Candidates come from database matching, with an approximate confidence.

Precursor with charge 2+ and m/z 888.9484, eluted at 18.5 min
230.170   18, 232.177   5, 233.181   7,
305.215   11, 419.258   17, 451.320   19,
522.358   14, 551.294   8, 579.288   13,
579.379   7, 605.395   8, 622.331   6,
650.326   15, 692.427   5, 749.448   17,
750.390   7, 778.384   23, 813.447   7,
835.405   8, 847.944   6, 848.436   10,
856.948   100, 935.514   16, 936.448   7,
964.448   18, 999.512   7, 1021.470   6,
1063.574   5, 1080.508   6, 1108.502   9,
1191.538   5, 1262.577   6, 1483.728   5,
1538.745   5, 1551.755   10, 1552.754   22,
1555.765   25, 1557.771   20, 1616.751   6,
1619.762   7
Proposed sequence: [TMTpro]-NC[Carbamidomethyl]AQGEGSM[Oxidation]AK[TMTpro] [99%]
Formula: C59[13C]14H123N17[15N]4O25S2; Calculated mass: 1775.8791 Da; Error: +1.7 ppm; Explained intensity: 71%; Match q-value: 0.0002; Source protein: (E3-independent) E2 ubiquitin-conjugating enzyme (UBE2O, Q9C0C9); Observed mass: 1775.882 Da
Assigned peaks: 451.320 [y1 +K[TMTpro]], 522.358 [y2 +A], 813.447 [y5 +GSM[Oxidation]], 999.512 [y7 +GE], 419.258 [b1 +[TMTpro]-N], 579.288 [b2 +C[Carbamidomethyl]], 650.326 [b3 +A], 778.384 [b4 +Q], 835.405 [b5 +G], 964.448 [b6 +E], 1021.470 [b7 +G], 1108.502 [b8 +S], 605.395 [y3-CH4SO], 692.427 [y4-CH4SO], 749.448 [y5-CH4SO], 935.514 [y7-CH4SO], 1063.574 [y8-CH4SO], 1191.538 [b9-CH4SO], 1262.577 [b10-CH4SO], 551.294 [a2], 622.331 [a3], 750.390 [a4], 936.448 [a6], 1080.508 [a8], 856.948 [precursor-CH4SO(2+)], 305.215 [intact tag]

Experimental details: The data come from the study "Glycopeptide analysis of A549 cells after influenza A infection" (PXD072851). Conditions of this sample: organism: Homo sapiens; influenza A virus; strain: A549; material: cells; fraction: F13. Digestion protease: trypsin. The method of fragmentation was HCD.